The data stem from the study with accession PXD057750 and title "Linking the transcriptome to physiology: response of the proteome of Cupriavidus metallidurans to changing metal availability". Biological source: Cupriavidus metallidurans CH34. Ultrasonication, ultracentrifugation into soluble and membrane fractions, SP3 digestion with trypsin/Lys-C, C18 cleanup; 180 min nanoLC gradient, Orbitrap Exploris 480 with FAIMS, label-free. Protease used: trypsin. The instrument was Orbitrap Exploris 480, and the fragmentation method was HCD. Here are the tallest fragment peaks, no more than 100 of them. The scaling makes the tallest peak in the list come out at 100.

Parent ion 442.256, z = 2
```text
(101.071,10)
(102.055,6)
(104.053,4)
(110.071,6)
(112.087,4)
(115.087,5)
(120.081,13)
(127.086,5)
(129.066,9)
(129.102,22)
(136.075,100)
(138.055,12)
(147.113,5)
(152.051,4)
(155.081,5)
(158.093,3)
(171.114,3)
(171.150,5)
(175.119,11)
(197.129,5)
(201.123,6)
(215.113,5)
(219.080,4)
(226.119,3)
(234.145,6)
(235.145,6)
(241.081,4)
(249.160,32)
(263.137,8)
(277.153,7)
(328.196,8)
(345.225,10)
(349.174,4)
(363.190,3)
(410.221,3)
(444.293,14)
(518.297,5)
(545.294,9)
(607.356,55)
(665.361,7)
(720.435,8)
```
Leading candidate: YLYVIGR 0.99
Elemental formula: C43H66N10O10 | Share of listed intensity explained: 61% | Backbone bonds with an ion: 5 of 6 | From protein: Nitrite reductase (nirS, Q1LII2) | Location: 198-204 | Species: Cupriavidus metallidurans | Measured neutral mass: 882.497 Da
Matched peaks: 112.09: imm R-NH3; 136.08: imm Y; 158.09: y1-NH3+; 171.11: int IG; 175.12: y1+; 215.11: y2-NH3+; 235.15: int YV-CO; 249.16: a2+; 263.14: int YV; 277.15: b2+; 328.20: y3-NH3+; 345.23: y3+; 444.29: y4+; 607.36: y5+; 720.44: y6+